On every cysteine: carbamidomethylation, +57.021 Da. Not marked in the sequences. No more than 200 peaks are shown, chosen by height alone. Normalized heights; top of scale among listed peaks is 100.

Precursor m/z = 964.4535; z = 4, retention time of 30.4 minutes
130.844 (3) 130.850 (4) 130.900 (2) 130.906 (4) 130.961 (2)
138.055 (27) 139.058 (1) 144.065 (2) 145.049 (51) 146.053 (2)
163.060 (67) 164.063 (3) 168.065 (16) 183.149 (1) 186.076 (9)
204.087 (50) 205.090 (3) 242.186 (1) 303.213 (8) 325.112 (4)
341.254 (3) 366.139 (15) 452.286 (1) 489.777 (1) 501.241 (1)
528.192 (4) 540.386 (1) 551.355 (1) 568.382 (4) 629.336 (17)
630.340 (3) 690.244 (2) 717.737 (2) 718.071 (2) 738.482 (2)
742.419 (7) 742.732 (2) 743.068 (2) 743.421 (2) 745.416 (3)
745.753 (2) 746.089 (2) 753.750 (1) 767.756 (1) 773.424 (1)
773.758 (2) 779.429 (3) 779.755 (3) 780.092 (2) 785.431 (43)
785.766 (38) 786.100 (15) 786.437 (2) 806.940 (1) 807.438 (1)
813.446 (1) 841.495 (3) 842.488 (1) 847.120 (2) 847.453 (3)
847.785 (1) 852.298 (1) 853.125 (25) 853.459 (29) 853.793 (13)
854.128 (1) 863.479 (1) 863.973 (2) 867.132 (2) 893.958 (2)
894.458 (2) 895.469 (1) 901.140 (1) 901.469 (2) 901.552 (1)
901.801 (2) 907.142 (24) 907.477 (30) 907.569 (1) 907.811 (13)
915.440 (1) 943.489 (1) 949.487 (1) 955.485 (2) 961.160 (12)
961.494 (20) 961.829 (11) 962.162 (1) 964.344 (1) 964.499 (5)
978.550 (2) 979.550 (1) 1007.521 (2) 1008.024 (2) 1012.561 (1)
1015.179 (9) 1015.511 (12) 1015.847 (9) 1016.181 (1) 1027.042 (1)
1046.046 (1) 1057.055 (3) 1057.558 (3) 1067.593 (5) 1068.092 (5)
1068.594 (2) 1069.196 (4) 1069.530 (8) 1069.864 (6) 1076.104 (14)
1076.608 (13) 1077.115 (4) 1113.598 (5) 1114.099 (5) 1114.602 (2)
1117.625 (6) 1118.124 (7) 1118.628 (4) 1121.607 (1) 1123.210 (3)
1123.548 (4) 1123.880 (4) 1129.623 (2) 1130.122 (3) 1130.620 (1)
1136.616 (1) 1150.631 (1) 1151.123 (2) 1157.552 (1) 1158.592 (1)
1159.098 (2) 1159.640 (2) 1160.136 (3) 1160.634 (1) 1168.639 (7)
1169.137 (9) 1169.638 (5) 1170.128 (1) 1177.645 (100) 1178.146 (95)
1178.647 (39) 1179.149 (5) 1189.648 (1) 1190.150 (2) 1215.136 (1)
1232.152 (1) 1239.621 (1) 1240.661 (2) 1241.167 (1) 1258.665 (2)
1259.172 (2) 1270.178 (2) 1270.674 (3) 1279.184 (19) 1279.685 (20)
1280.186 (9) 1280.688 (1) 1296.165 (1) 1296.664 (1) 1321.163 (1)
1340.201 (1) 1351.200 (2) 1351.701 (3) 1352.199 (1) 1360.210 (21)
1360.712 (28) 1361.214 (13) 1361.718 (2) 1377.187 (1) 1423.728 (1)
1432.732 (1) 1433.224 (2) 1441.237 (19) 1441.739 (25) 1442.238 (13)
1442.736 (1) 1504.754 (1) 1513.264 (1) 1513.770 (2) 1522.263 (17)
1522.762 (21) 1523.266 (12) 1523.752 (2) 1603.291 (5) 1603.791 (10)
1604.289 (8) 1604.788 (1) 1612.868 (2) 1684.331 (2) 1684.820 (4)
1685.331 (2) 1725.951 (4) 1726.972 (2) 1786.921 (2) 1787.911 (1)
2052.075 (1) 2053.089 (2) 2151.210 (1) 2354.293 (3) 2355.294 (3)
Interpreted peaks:
303.213  y2
629.336  y5
742.419  y6
841.495  y7
978.550  y8
489.777  y8^2
1136.616  y10
242.186  b2
341.254  b3
568.382  b5
738.482  b7
551.355  b5-NH3
540.386  a5
138.055  oxonium HexNAc fragment
144.065  oxonium HexNAc fragment
168.065  oxonium HexNAc-2H2O
186.076  oxonium HexNAc-H2O
204.087  oxonium HexNAc
366.139  oxonium HexHexNAc
528.192  oxonium Hex2HexNAc
717.737  Y0^3
785.431  Y1^3
853.125  Y2^3
907.142  Y3^3
961.160  Y4^3
1015.179  Y5^3
1076.104  Y0^2
1177.645  Y1^2
1279.184  Y2^2
1360.210  Y3^2
1441.237  Y4^2
1522.263  Y5^2
2151.210  Y0
2354.293  Y1
139.058  oxonium HexNAc fragment isotope
205.090  oxonium HexNAc isotope
630.340  y5 isotope
718.071  Y0^3 isotope
743.421  y6 isotope
785.766  Y1^3 isotope
786.100  Y1^3 2nd isotope
786.437  Y1^3 3rd isotope
853.459  Y2^3 isotope
853.793  Y2^3 2nd isotope
854.128  Y2^3 3rd isotope
907.477  Y3^3 isotope
907.811  Y3^3 2nd isotope
961.494  Y4^3 isotope
961.829  Y4^3 2nd isotope
962.162  Y4^3 3rd isotope
979.550  y8 isotope
1015.511  Y5^3 isotope
1015.847  Y5^3 2nd isotope
1016.181  Y5^3 3rd isotope
1076.608  Y0^2 isotope
1077.115  Y0^2 2nd isotope
1178.146  Y1^2 isotope
1178.647  Y1^2 2nd isotope
1179.149  Y1^2 3rd isotope
1279.685  Y2^2 isotope
1280.186  Y2^2 2nd isotope
1280.688  Y2^2 3rd isotope
1360.712  Y3^2 isotope
1361.214  Y3^2 2nd isotope
1361.718  Y3^2 3rd isotope
1441.739  Y4^2 isotope
1442.238  Y4^2 2nd isotope
1442.736  Y4^2 3rd isotope
1522.762  Y5^2 isotope
1523.266  Y5^2 2nd isotope
2355.294  Y1 isotope
Assignment: KLVQVGIYN(+1702.58)GTHVIPNDRK picked at isotope +1
Match confidence: fairly high, 90%
Molecular formula: C160H265N31O77
Intensity explained: 70%
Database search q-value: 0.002
Protein: Glutamate receptor ionotropic, NMDA 1 (Grin1, P35438)
Residues: 360-378
Taxon: Mus musculus

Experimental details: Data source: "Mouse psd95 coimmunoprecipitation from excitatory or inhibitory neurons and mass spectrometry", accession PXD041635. Source organism: Mus musculus. Experimental condition: genotype: PSD95-GFP knock-in, Cre in CaMKII excitatory neurons; neuron type: excitatory; extract: GFP nanobody pull-down of PSD95 complexes. enzyme=trypsin. Measured on LTQ (HCD).